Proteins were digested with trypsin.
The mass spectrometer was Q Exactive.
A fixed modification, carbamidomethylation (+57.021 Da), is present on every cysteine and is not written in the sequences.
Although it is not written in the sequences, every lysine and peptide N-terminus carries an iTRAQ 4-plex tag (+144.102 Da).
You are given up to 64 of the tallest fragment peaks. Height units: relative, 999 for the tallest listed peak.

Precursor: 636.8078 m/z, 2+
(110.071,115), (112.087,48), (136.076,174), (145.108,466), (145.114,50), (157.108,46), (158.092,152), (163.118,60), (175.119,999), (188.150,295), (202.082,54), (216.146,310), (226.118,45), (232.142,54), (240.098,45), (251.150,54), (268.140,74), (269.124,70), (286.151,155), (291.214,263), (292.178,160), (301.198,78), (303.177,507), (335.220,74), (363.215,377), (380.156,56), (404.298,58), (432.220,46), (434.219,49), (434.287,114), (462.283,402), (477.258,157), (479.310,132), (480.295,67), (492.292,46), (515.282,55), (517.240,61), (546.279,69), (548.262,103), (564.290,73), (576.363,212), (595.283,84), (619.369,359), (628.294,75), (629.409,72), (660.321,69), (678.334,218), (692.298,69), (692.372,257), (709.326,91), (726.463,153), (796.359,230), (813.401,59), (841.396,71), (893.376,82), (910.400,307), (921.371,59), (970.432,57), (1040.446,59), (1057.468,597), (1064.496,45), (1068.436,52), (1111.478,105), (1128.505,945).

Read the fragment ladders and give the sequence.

The precursor m/z of 636.8078 at charge 2+ translates to a neutral mass of 1271.601 Da.

The y ions, taken from the C-terminus, build up from water plus a proton (19.018):
y1 175.119: +156.101 = R
y2 303.177: +128.058 = Q
y3 432.220: +129.043 = E
y4 595.283: +163.063 = Y
y5 709.326: +114.043 = N
y6 796.359: +87.033 = S
y7 910.400: +114.041 = N
y8 1057.468: +147.068 = F
The last y ion falls 215.14 short of MH+, which corresponds to A with the terminal +144.10

For the b series, read from the N-terminus and start from a proton (1.007):
b1 216.146: +215.139 = A with the terminal +144.10
b2 363.215: +147.069 = F
b3 477.258: +114.043 = N
b4 564.290: +87.032 = S
b5 678.334: +114.044 = N
b6 841.396: +163.062 = Y
b7 970.432: +129.036 = E
Step from the last b ion to MH+ less water: 284.17 = a gap that could be Q + R

This spectrum was matched to AFNSNYEQR, which has a computed mass of 1271.602 Da.

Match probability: 0.99
What each peak is: y(1) = 175.119, y(2) = 303.177, y(3) = 432.220, y(4) = 595.283, y(5) = 709.326, y(6) = 796.359, y(7) = 910.400, y(8) = 1057.468, b(1) = 216.146, b(2) = 363.215, b(3) = 477.258, b(4) = 564.290, b(5) = 678.334, b(6) = 841.396, b(7) = 970.432, y(1)-H2O = 157.108, y(1)-NH3 = 158.092, y(2)-NH3 = 286.151, y(5)-NH3 = 692.298, y(7)-NH3 = 893.376, y(8)-NH3 = 1040.446, b(4)-H2O = 546.279, b(5)-H2O = 660.321, a(1) = 188.150, a(2) = 335.220, a(6) = 813.401, prec-NH3^2 = 628.294, internal NS = 202.082, R-NH3 immonium = 112.087, Y immonium = 136.076, whole tag = 145.108